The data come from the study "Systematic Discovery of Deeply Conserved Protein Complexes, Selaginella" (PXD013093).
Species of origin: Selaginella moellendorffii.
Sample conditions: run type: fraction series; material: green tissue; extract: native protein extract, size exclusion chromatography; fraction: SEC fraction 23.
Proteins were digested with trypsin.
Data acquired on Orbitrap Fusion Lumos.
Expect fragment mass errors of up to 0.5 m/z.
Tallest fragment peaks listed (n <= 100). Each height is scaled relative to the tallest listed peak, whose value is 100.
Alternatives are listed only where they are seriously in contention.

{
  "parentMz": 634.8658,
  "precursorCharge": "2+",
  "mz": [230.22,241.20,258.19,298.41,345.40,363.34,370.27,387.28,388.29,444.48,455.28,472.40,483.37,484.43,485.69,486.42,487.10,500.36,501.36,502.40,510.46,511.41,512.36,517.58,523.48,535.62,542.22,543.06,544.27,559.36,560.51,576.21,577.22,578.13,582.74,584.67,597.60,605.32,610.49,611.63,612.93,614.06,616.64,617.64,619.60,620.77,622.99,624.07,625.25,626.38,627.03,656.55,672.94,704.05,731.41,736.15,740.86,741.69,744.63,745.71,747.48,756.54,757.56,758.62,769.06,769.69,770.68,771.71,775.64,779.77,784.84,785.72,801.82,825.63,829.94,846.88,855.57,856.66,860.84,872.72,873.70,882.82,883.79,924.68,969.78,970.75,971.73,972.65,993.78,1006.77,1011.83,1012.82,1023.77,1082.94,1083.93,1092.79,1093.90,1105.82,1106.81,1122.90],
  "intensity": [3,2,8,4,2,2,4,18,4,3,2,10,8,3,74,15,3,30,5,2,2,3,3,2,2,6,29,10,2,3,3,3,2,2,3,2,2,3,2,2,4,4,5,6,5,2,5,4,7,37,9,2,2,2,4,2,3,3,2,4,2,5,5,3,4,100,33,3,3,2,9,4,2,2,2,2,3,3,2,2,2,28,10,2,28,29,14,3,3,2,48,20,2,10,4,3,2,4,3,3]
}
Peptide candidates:
* WAELPLDVVVK 99%
Formula: C61H97N13O16 | Calculated monoisotopic mass: 1267.7176 Da | Mass error: -0.5 ppm | Share of listed intensity explained: 47% | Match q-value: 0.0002 | Precursor neutral mass: 1267.717 Da | Order not shown by the fragments: P5-D7
Peak annotations: 769.69 (y7), 1011.83 (y9), 770.68 (y7 13C), 500.36 (b4), 542.22 (y10^2), 882.82 (y8), 1012.82 (y9 13C), 387.28 (b3), 1082.94 (y10), 883.79 (y8 13C), 472.40 (a4), 258.19 (b2), 501.36 (b4 13C), 1083.93 (y10 13C), 388.29 (b3 13C), 230.22 (a2), 993.78 (y9-H2O), 1122.90 (b10), 444.48 (y4), 825.63 (b7), 924.68 (b8), 1023.77 (b9), 345.40 (y3)